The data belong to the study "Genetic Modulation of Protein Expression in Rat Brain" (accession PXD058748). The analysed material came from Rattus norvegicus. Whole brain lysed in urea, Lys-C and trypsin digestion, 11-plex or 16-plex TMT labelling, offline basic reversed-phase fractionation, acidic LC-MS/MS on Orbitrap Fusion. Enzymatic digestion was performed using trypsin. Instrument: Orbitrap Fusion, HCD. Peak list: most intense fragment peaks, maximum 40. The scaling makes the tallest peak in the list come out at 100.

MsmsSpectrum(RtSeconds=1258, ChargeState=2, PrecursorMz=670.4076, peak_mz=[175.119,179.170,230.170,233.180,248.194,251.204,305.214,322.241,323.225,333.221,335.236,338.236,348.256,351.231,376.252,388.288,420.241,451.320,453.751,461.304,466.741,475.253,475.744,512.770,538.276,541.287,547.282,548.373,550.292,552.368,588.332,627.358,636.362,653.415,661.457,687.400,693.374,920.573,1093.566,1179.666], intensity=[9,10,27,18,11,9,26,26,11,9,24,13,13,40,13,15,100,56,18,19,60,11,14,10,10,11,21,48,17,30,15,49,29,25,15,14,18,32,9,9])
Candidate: [TMTpro]-DPAVTTK[TMTpro] (prob. 0.95)
Mods: a TMTpro tag on the N-terminus and a TMTpro tag on K7 | Calculated monoisotopic mass: 1338.8004 Da | Share of listed intensity explained: 33% | Bonds covered: 5 of 6 | Protein: DNA (cytosine-5)-methyltransferase 3A (Dnmt3a, Q1LZ53) | Residues: 65-71 | Taxon: Rattus norvegicus | Precursor neutral mass: 1338.801 Da | Residues whose order the peaks leave open: P2-A3
Marked peaks:
305.214	whole tag
420.241	b1
451.320	y1
552.368	y2
588.332	b3
653.415	y3
687.400	b4
920.573	y6